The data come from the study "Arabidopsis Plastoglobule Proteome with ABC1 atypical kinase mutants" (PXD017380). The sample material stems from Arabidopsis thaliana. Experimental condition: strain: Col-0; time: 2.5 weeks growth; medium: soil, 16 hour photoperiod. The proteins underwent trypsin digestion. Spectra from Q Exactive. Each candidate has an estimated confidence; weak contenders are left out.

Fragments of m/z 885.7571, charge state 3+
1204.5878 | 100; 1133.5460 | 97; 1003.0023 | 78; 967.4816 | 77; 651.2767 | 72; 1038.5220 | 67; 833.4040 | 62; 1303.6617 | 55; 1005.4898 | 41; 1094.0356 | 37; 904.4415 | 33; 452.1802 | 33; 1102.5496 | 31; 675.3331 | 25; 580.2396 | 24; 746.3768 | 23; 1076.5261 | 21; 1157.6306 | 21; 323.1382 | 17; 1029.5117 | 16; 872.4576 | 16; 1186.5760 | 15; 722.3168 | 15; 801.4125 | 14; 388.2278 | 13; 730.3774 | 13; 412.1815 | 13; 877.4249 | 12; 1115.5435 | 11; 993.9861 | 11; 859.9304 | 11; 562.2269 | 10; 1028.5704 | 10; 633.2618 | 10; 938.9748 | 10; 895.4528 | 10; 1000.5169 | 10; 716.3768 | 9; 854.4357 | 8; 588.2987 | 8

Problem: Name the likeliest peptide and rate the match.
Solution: [-17.0265]-QGPGEQAAGSASEAKVAGATASASAESGPK
Conf.: secure, 99%
Alternative assignments: none in contention

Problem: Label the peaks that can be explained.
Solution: b4 = 323.14; internal PGEQ = 412.18; b5 = 452.18; b6-H2O = 562.23; b6 = 580.24; y6 = 588.30; b7-H2O = 633.26; b7 = 651.28; y7 = 675.33; y16²⁺ = 716.38; b8 = 722.32; y8 = 746.38; y9 = 833.40; y19²⁺ = 859.93; y20²⁺ = 895.45; y10 = 904.44; y21²⁺ = 938.97; y22²⁺ = 967.48; y23-H2O²⁺ = 993.99; y23²⁺ = 1003.00; y11 = 1005.49; y24-H2O²⁺ = 1029.51; y24²⁺ = 1038.52; y12 = 1076.53; y25-NH3²⁺ = 1094.04; y25²⁺ = 1102.55; y13-H2O = 1115.54; y13 = 1133.55; y14-H2O = 1186.58; y14 = 1204.59; y15 = 1303.66

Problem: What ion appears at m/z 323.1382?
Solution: m/z 323.1382 corresponds to b4, i.e. the first 4 residues (QGPG), charge 1+.